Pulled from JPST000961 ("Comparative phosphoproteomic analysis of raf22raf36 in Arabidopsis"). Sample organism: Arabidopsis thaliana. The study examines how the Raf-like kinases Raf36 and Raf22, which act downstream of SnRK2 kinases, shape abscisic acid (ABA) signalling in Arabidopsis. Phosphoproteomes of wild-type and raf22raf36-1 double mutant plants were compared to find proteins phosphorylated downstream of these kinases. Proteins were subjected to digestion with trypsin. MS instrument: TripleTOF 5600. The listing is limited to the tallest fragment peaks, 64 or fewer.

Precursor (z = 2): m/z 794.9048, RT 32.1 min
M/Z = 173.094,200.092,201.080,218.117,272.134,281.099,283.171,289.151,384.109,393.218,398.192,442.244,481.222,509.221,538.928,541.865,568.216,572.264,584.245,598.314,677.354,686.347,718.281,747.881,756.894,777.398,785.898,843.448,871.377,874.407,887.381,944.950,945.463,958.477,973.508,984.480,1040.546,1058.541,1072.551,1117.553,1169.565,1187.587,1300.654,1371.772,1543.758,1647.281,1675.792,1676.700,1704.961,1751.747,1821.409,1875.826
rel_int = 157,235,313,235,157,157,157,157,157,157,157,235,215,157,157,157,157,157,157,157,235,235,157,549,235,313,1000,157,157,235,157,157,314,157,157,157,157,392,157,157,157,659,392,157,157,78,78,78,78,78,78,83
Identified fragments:
y2: 218.117
y3: 289.151
y10: 1072.551
b9: 874.407
b10: 945.463
b11: 1058.541
b12: 1187.587
b13: 1300.654
b7-18: 598.314
b11-18: 1040.546
b12-18: 1169.565
p-18^2: 785.898
Candidate sequences:
- LASASSVEEALEIAQA: very likely
Mods: none
Molecular formula: C67H113N17O27
Calculated monoisotopic mass: 1587.7992 Da
Error: -2.6 ppm
Bond coverage: 7 of 15
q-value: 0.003
Precursor neutral mass: 1587.795 Da
Specificity: one end was not made by the enzyme